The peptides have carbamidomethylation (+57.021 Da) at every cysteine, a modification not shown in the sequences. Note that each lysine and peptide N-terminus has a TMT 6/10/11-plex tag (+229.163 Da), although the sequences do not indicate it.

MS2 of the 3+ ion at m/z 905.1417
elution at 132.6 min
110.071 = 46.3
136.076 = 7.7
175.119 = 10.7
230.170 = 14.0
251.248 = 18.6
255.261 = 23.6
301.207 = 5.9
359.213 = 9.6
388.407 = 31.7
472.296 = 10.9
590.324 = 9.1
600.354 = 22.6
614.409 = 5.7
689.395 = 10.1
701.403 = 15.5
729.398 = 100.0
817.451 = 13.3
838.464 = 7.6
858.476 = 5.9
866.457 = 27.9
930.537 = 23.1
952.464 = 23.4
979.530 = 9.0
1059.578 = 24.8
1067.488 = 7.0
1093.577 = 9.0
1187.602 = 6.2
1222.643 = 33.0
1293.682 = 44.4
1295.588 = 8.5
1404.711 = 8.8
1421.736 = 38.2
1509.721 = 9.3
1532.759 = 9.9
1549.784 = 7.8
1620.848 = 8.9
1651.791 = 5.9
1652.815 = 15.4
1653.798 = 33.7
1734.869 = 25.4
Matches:
- EIQEHLNAQQAYELQVSNLTR (99%)
Chemical formula: C114[13C]4H190N33[15N]O39
Monoisotopic mass: 2712.4034 Da
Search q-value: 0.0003
Protein: Fused (MGAL_10B022898, A0A8B6E5F5)
Location: 994-1014
Species: Mytilus galloprovincialis
Order taken from the database: S17-T20
Labelled peaks: 110.071: immonium H | 136.076: immonium Y | 175.119: y(1)+ | 230.170: tag ion | 359.213: b(1)+ | 472.296: b(2)+ | 590.324: y(5)+ | 600.354: b(3)+ | 689.395: y(6)+ | 701.403: a(4)+ | 729.398: b(4)+ | 817.451: y(7)+ | 838.464: a(5)+ | 866.457: b(5)+ | 930.537: y(8)+ | 979.530: b(6)+ | 1059.578: y(9)+ | 1093.577: b(7)+ | 1222.643: y(10)+ | 1293.682: y(11)+ | 1404.711: y(12)-NH3+ | 1421.736: y(12)+ | 1532.759: y(13)-NH3+ | 1549.784: y(13)+ | 1620.848: y(14)+ | 1734.869: y(15)+

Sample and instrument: The sample derives from Mytilus galloprovincialis. Recorded for this sample: run type: fraction series; material: gills; mixed conditions: control, solvent control (acetone) and TDCPP 10 µg/L at 7 and 28 days; extract: high pH reversed-phase peptide fraction; fraction: fraction 4. Enzyme used for proteolysis: trypsin. Recorded on LTQ Orbitrap Elite.